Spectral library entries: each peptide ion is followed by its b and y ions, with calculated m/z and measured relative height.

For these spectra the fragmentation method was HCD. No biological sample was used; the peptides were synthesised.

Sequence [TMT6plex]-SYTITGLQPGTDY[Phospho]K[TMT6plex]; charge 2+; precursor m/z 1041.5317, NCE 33
317.202 <12> (b1+)
376.276 <33> (y1+)
480.266 <14> (b2+)
581.313 <29> (b3+)
619.305 <35> (y2+)
694.397 <34> (b4+)
734.332 <8> (y3+)
795.445 <23> (b5+)
852.466 <21> (b6+)
892.401 <8> (y5+)
965.551 <34> (b7+)
989.454 <100> (y6+)
1093.609 <71> (b8+)
1230.597 <7> (y8+)
1287.618 <13> (y9+)
1388.666 <14> (y10+)

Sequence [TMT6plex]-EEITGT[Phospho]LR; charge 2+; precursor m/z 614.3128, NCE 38
175.119 <100> (y1+)
288.203 <43> (y2+)
359.213 <18> (b1+)
488.255 <27> (b2+)
601.339 <19> (b3+)
702.387 <18> (b4+)
759.409 <10> (b5+)

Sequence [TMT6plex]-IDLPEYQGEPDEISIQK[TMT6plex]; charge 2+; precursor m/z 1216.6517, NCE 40
343.254 <12> (b1+)
376.276 <17> (y1+)
458.281 <100> (b2+)
504.334 <17> (y2+)
571.365 <21> (b3+)
617.418 <7> (y3+)
668.418 <3> (b4+)
704.450 <14> (y4+)
797.461 <13> (b5+)
817.534 <5> (y5+)
946.577 <5> (y6+)
960.524 <5> (b6+)
1061.604 <2> (y7+)
1088.583 <4> (b7+)
1145.604 <2> (b8+)
1158.657 <11> (y8+)
1274.647 <5> (b9+)
1344.721 <3> (y10+)
1486.726 <1> (b11+)

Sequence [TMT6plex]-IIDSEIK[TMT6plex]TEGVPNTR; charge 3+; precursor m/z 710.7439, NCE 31
175.119 <25> (y1+)
343.254 <25> (b1+)
456.338 <12> (b2+)
487.262 <25> (y4+)
571.365 <62> (b3+)
615.854 <12> (y9++)
629.395 <25> (b7++)
643.352 <25> (y6+)
672.396 <25> (y10++)
744.440 <38> (b9++)
772.950 <25> (b10++)
780.433 <100> (y12++)
787.440 <25> (b5+)
822.485 <75> (b11++)
837.947 <25> (y13++)
873.442 <12> (y8+)
894.489 <50> (y14++)
978.556 <25> (b14++)

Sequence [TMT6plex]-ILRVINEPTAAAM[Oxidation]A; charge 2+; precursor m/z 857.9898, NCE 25
237.090 <25> (y2+)
308.127 <18> (y3+)
343.254 <4> (b1+)
379.165 <9> (y4+)
450.202 <4> (y5+)
534.342 <5> (b7++)
582.869 <3> (b8++)
612.439 <3> (b3+)
633.393 <6> (b9++)
648.302 <20> (y7+)
668.911 <20> (b10++)
704.430 <55> (b11++)
739.948 <92> (b12++)
813.466 <100> (b13++)
938.635 <5> (b6+)
1067.677 <24> (b7+)
1265.778 <5> (b9+)
1336.815 <12> (b10+)
1407.852 <14> (b11+)
1478.889 <11> (b12+)